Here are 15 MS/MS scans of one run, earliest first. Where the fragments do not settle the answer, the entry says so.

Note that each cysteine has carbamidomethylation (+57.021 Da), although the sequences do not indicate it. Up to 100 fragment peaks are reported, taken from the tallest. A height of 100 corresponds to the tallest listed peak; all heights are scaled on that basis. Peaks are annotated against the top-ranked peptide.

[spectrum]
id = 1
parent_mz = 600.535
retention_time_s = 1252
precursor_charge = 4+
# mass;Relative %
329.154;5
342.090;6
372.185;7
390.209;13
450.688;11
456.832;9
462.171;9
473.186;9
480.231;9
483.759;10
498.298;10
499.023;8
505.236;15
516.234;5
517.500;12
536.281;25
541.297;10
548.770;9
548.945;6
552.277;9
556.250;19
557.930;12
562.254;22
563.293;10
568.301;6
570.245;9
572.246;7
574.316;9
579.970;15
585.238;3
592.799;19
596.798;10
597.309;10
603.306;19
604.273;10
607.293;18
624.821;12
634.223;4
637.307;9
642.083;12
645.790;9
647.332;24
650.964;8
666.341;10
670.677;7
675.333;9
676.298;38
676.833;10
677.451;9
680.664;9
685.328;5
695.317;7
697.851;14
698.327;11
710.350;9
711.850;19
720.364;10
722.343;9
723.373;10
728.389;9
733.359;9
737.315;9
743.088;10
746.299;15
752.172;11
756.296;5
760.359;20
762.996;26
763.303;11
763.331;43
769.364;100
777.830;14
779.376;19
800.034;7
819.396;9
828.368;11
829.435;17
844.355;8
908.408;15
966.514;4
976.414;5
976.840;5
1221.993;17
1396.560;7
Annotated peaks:
- 390.21: y3
- 483.76: b8^2
- 505.24: y4
- 562.25: y5
- 647.33: b11^2
- 676.30: y6
- 711.85: b12^2
- 746.30: y7-NH3
- 760.36: b13-H2O^2
- 763.33: y7
- 769.36: b13^2
- 908.41: y16^2
- 966.51: b8
Leading candidate: REQLGRPEPETEDVSNGDTNR
Conf.: confident, 99%

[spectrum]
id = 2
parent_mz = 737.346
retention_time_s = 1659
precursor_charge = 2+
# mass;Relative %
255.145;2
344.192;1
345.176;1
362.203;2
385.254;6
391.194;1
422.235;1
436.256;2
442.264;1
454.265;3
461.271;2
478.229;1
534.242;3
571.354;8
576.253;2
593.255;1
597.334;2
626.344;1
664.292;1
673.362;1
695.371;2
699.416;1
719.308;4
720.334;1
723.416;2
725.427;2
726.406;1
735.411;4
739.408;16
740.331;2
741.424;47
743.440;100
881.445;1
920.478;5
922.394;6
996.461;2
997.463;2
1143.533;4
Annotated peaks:
- 344.19: y3-H2O
- 345.18: y3-NH3
- 362.20: y3
- 461.27: y4
- 478.23: b4
- 593.26: b5
- 664.29: b6
- 695.37: y6
- 996.46: y9
- 1143.53: y10
Leading candidate: SDKFDADAYVQSK
Conf.: fairly confident, 90%

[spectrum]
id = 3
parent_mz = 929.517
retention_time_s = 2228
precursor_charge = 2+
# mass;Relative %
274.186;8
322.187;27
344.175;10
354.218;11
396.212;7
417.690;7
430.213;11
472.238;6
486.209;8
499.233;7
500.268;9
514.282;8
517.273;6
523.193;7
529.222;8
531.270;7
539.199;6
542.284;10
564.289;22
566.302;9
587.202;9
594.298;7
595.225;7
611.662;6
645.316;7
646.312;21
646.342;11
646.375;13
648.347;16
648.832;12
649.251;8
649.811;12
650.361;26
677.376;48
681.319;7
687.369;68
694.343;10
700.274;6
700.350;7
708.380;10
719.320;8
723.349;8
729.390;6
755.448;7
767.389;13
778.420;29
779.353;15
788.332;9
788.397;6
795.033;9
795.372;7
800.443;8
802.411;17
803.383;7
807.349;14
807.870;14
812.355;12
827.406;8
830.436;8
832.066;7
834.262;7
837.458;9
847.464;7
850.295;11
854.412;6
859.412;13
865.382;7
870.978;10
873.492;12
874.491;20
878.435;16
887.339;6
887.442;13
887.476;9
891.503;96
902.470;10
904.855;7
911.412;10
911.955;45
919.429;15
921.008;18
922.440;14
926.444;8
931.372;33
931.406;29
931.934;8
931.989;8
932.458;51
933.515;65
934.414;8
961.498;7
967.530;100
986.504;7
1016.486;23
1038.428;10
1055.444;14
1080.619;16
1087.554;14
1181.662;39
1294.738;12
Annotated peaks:
- 274.19: y2
- 322.19: b3
- 514.28: b10-H2O^2
- 564.29: b5
- 677.38: b6
- 778.42: b7
- 837.46: y16^2
- 873.49: b8-H2O
- 891.50: b8
- 921.01: prec-NH3^2
- 967.53: y10
- 1080.62: y11
- 1181.66: y12
- 1294.74: y13
Leading candidate: ALHNQITLPGGTGPVQVR
Conf.: fairly confident, 90%

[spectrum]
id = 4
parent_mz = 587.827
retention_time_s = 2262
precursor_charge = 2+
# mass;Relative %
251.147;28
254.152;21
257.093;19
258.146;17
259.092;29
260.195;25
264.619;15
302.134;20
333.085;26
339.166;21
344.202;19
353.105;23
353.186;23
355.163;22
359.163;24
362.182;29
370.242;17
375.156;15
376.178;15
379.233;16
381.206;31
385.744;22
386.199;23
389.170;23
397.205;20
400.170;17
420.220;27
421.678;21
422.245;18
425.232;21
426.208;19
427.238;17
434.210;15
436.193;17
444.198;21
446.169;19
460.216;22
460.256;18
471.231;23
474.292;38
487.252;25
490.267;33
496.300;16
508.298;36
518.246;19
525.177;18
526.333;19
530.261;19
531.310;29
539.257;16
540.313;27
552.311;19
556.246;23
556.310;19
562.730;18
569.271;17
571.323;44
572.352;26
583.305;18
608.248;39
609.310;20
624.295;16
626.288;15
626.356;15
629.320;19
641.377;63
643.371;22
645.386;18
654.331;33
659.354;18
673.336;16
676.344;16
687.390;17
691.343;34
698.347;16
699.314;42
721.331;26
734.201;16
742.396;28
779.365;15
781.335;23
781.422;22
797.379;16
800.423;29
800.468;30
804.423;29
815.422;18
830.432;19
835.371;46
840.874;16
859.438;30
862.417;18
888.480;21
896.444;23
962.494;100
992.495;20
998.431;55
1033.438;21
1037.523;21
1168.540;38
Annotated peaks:
- 474.29: y4
- 531.31: y5
- 673.34: y6-H2O
- 691.34: y6
- 804.42: y7
- 962.49: y9
Leading candidate: IVGTLCGDLVK
Conf.: fairly confident, 90%

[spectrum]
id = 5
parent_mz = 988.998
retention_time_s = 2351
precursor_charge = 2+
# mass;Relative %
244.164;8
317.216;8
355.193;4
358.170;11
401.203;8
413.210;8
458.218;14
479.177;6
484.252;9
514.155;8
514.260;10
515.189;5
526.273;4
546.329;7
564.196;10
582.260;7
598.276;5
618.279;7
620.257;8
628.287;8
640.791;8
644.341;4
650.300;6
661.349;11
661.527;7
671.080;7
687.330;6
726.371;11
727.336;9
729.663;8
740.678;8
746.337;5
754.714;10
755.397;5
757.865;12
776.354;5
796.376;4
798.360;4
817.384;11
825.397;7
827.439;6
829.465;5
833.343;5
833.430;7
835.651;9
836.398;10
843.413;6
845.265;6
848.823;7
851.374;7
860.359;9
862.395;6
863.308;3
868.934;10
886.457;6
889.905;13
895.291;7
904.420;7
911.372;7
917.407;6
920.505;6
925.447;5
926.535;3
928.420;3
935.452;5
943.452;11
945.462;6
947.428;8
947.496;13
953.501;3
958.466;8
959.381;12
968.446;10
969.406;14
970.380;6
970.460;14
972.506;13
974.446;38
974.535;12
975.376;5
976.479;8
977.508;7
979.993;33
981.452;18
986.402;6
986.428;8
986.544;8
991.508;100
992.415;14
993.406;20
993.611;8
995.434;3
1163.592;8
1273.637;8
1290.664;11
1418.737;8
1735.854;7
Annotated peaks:
- 317.22: y3
- 458.22: b4
- 546.33: y5
- 598.28: b6-H2O
- 661.35: y6
- 687.33: b7
- 798.36: b8-NH3
- 925.45: b9-H2O
- 943.45: b9
- 979.99: prec-H2O^2
- 1273.64: y11-NH3
- 1290.66: y11
- 1418.74: y13
- 1735.85: y16
Leading candidate: QLSETGAQQM[Oxidation]LLDTQAVK
Conf.: fairly confident, 90%

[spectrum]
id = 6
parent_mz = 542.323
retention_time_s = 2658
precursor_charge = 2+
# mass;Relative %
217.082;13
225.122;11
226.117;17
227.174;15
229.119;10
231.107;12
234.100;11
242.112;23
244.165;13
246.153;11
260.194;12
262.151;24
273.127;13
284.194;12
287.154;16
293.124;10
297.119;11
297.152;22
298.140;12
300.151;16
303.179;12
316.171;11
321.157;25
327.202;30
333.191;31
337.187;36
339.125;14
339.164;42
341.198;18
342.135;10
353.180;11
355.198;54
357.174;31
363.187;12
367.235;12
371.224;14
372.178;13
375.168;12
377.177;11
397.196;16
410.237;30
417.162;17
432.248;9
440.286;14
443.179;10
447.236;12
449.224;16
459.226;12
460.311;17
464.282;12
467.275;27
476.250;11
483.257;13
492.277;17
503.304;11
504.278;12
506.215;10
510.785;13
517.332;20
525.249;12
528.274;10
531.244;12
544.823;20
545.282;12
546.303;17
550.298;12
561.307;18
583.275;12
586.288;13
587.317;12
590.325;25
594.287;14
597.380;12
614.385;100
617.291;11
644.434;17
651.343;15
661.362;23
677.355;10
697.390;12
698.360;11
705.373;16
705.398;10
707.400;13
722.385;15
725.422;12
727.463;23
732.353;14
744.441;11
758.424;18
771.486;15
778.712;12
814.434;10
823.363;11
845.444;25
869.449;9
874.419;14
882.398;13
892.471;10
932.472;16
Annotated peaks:
- 229.12: b2
- 260.19: y2
- 339.16: b3-H2O
- 357.17: b3
- 460.31: y4
- 517.33: y5
- 614.39: y6
- 727.46: y7
Leading candidate: EVQLPGSLLK
Conf.: leaning, 70%
Not ruled out: EVQIPGSLLK - doubtful, 30%
These differ only by I and L, which have the same mass.

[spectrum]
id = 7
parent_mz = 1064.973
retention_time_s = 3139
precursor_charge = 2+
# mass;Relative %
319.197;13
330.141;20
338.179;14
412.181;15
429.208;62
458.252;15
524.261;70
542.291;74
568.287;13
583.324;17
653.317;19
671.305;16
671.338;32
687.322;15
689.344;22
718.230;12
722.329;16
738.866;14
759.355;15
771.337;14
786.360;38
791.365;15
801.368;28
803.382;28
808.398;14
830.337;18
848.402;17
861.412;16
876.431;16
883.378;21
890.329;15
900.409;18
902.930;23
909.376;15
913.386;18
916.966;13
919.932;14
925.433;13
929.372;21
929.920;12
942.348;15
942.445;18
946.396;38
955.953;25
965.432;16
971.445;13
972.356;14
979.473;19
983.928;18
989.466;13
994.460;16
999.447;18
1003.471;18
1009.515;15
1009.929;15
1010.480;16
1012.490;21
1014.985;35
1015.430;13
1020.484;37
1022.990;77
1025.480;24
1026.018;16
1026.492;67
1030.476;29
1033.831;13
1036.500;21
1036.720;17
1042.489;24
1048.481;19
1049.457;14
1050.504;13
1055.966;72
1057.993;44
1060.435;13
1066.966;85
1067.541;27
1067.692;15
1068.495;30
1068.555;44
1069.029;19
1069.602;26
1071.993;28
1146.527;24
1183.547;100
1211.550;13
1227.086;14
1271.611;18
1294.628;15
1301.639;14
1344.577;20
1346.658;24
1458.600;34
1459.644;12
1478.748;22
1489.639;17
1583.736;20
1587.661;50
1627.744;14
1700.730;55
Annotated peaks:
- 330.14: b3
- 338.18: y2
- 412.18: b4-NH3
- 429.21: b4
- 524.26: y3
- 542.29: b5
- 653.32: b6-H2O
- 671.34: b6
- 687.32: y4
- 786.36: b7
- 801.37: y5
- 900.41: y14^2
- 929.37: b8-NH3
- 946.40: b8
- 999.45: y16-NH3^2
- 1055.97: prec-H2O^2
- 1068.50: y8-H2O
- 1183.55: y9
- 1458.60: y11
- 1587.66: y12
- 1700.73: y13
Leading candidate: NSQVLEDCPGDLNYWYR
Conf.: confident, 99%

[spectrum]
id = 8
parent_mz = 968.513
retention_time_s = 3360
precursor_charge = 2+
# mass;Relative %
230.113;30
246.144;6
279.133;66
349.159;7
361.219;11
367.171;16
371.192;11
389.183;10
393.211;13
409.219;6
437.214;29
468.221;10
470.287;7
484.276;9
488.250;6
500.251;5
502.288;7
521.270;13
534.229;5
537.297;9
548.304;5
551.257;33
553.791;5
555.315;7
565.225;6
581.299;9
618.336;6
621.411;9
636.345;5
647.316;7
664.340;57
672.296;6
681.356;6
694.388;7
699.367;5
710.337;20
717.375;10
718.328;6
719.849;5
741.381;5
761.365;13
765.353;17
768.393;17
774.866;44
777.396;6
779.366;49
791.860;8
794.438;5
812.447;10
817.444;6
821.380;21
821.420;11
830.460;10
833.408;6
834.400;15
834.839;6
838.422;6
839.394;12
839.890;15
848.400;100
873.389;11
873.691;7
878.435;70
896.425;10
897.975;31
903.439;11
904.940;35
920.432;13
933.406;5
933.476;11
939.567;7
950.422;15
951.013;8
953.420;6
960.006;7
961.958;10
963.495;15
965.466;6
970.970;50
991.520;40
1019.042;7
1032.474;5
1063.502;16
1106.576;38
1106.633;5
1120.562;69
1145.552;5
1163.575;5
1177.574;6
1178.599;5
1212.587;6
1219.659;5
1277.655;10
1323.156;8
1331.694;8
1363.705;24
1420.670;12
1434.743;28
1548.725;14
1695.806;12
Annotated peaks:
- 361.22: y3
- 371.19: b4-H2O
- 484.28: b5-H2O
- 502.29: b5
- 553.79: y10^2
- 555.32: b6-H2O
- 699.37: b8-H2O
- 717.38: b8
- 812.45: b9-H2O
- 830.46: b9
- 960.01: prec-NH3^2
- 1106.58: y10
- 1219.66: y11
- 1363.71: y13
- 1434.74: y14
Leading candidate: LSTSIASGISTSEDLLSVR
Conf.: fairly confident, 90%

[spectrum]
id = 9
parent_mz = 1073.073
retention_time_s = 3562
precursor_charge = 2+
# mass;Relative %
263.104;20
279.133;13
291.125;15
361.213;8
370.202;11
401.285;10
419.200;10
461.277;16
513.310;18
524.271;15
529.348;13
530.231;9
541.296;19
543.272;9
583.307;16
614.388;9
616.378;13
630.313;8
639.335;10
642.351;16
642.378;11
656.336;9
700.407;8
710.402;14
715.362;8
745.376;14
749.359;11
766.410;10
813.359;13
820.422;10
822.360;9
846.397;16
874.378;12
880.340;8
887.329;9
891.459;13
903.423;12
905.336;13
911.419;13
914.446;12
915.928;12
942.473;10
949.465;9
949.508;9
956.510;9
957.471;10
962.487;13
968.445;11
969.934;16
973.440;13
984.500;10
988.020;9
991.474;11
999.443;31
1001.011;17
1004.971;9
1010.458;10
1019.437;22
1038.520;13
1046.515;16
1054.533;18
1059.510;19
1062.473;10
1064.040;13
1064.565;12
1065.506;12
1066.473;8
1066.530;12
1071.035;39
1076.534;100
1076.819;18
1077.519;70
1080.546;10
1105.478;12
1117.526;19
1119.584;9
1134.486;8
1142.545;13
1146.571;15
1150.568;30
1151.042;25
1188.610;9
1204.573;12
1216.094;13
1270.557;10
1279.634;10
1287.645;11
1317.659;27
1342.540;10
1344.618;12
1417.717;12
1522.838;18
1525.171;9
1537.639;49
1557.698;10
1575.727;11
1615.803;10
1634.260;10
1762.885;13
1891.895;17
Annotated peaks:
- 401.29: y3
- 529.35: y4
- 614.39: a7
- 616.38: y5
- 642.38: b7
- 956.51: y8-NH3
- 988.02: y18^2
- 1064.57: prec-NH3^2
- 1188.61: y10
- 1287.65: b13
- 1317.66: y11
- 1762.89: y16
Leading candidate: AVLVGTTSVEQSDELSQLLR
Conf.: fairly confident, 90%

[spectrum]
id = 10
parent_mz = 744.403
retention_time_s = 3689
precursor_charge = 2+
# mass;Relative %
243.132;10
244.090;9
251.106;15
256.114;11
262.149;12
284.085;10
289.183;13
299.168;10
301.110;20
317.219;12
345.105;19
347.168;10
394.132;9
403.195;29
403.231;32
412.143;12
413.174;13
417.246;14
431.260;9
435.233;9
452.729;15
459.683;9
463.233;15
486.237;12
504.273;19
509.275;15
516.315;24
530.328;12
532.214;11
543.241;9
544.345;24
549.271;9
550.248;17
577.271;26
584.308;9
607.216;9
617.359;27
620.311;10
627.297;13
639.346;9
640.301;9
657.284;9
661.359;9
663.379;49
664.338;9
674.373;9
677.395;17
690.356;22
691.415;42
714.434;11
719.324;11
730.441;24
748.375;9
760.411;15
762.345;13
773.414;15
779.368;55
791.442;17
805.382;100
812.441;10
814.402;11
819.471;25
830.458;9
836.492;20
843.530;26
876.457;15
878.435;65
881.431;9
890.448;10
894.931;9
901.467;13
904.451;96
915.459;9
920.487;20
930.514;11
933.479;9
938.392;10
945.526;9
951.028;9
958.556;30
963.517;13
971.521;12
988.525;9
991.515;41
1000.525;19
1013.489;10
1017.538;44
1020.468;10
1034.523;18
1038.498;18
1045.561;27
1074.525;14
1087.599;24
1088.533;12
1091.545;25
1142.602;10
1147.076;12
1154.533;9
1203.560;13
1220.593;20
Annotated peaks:
- 262.15: y2
- 504.27: y4
- 617.36: y5
- 730.44: y6
- 843.53: y7
- 958.56: y8
- 1087.60: y9
Leading candidate: LSEAEDLLLEISR
Conf.: fairly confident, 90%

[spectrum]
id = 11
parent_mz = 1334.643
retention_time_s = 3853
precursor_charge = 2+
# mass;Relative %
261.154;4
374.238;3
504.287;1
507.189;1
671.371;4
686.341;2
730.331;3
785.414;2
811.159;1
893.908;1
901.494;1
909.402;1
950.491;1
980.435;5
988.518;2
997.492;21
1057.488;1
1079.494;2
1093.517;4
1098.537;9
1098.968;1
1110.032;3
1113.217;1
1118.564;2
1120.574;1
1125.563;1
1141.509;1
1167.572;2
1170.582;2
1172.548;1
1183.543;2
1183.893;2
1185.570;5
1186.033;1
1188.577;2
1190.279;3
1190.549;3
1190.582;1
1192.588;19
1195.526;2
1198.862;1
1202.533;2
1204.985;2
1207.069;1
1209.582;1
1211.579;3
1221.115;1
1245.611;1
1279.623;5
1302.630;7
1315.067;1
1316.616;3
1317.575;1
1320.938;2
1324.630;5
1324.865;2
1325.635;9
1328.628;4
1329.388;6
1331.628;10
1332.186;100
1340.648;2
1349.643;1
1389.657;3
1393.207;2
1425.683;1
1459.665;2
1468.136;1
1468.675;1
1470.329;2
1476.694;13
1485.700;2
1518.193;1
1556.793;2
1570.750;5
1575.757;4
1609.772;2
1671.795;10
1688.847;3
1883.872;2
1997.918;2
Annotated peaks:
- 261.15: y3
- 374.24: y4
- 671.37: y7
- 730.33: y15-NH3^2
- 785.41: y8
- 909.40: b8
- 980.44: b9
- 997.49: y10
- 1093.52: b10
- 1098.54: y11
- 1192.59: b11
- 1245.61: y12
- 1279.62: b12
- 1302.63: y13
- 1325.64: prec-H2O^2
- 1389.66: y14
- 1459.67: y15-NH3
- 1476.69: y15
- 1570.75: b15
- 1575.76: y16
- 1671.80: b16
- 1688.85: y17
- 1883.87: b18
- 1997.92: b19
Leading candidate: AIDLM[Oxidation]YDAALVSSGFTPDNPAELGGK
Conf.: confident, 99%

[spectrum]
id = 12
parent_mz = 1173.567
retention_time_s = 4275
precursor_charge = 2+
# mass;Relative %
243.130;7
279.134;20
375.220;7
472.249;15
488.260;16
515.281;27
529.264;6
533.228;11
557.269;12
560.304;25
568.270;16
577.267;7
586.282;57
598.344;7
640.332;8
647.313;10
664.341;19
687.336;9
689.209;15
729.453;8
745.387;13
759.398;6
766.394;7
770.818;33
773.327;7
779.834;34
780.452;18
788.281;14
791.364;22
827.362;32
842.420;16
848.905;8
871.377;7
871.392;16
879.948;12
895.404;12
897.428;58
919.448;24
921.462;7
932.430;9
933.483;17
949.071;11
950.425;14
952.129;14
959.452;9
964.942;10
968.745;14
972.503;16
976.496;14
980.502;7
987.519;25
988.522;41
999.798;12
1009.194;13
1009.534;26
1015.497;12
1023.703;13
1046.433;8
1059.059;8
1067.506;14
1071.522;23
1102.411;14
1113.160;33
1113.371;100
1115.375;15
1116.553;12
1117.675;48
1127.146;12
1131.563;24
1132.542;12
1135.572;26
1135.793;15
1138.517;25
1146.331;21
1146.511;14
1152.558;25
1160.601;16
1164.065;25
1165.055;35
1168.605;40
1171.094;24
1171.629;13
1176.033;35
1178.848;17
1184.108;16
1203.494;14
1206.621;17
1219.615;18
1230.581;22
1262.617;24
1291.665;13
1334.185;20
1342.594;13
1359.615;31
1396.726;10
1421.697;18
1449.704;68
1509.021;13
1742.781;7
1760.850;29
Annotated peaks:
- 375.22: y3
- 568.27: b6-H2O
- 586.28: b6
- 897.43: b9
- 987.52: y8
- 1116.55: y9
- 1165.06: prec-NH3^2
- 1230.58: b11
- 1342.59: b12-NH3
- 1359.62: b12
- 1449.70: y11
- 1760.85: y14
Leading candidate: VGDSLNPDVWFEPTEVWEVK
Conf.: fairly confident, 90%

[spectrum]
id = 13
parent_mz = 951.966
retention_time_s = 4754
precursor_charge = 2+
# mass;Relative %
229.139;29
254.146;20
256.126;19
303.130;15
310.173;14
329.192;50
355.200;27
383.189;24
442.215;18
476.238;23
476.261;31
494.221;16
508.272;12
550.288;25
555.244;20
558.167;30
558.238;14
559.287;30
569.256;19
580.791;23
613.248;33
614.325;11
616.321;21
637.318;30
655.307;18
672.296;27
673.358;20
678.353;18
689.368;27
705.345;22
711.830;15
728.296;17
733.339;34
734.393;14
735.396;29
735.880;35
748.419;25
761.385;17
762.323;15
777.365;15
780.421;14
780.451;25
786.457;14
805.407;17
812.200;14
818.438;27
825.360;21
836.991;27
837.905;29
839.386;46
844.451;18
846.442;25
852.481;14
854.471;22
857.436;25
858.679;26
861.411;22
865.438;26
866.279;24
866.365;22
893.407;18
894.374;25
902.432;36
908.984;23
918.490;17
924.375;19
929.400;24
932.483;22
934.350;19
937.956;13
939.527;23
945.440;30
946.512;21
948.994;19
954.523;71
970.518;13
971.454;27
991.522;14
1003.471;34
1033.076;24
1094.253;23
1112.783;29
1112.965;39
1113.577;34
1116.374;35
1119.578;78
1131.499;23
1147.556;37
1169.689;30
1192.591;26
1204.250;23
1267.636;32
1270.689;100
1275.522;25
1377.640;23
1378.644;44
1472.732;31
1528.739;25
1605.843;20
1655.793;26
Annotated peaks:
- 329.19: y3
- 476.26: y4
- 508.27: b5-H2O
- 673.36: b6
- 837.91: y14^2
- 1131.50: y9
- 1377.64: y11
- 1472.73: y12-H2O
Leading candidate: DLPSIFVESFEYFPGR
Conf.: fairly confident, 90%

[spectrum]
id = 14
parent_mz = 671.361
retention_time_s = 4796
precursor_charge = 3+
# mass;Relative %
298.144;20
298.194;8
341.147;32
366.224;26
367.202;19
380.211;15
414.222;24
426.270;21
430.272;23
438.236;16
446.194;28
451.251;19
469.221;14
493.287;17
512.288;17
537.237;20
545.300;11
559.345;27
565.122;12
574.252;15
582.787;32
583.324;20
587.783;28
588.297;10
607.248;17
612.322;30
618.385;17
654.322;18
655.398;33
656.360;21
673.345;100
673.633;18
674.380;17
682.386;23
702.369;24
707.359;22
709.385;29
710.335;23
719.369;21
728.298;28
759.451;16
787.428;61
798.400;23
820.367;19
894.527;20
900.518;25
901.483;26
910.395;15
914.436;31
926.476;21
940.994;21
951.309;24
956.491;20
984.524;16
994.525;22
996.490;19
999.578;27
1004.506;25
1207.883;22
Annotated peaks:
- 545.30: y5
- 759.45: y14-H2O^2
- 787.43: y7
- 900.52: y8
- 914.44: b8
- 996.49: b9-NH3
- 999.58: y9
Leading candidate: MEESIPQVVVLLEAAVER
Conf.: fairly confident, 90%

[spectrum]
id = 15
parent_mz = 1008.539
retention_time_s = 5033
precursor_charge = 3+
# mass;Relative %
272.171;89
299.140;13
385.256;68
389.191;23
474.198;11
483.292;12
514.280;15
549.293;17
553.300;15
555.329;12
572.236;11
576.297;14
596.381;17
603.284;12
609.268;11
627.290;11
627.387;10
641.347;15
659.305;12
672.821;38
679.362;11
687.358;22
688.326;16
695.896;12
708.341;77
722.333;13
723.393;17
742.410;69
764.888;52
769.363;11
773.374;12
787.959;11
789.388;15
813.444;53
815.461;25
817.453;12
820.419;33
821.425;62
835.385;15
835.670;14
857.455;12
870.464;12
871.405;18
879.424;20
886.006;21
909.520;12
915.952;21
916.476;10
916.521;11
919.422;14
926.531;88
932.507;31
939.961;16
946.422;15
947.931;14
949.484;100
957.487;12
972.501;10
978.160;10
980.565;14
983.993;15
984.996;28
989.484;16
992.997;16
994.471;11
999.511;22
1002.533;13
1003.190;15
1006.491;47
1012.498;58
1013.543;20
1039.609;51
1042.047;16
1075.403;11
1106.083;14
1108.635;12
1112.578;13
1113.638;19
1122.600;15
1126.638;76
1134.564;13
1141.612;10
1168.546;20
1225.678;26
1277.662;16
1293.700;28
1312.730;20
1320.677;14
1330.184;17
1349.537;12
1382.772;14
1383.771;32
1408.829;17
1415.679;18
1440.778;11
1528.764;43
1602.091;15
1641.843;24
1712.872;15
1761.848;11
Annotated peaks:
- 272.17: y2
- 385.26: y3
- 627.39: y5
- 688.33: b6
- 742.41: y6
- 789.39: b7
- 813.44: y7
- 909.52: y8-NH3
- 926.53: y8
- 1002.53: prec-H2O^3
- 1039.61: y9
- 1108.64: y10-H2O
- 1126.64: y10
- 1293.70: y12-H2O
- 1382.77: y13
- 1415.68: b13
- 1528.76: b14
- 1641.84: b15
- 1712.87: b16
Leading candidate: IVQM[Oxidation]AETEANQLALLANASLLADELLPR
Conf.: confident, 99%

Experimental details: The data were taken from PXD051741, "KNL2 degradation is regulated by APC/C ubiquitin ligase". Species: Arabidopsis thaliana. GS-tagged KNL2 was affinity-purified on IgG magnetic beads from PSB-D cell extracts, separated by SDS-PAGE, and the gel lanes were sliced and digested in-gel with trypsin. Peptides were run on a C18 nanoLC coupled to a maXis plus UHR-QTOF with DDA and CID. The sample: extract: IgG bead affinity purification, in-gel tryptic digest. Proteolytic enzyme: trypsin. Data were collected on maXis.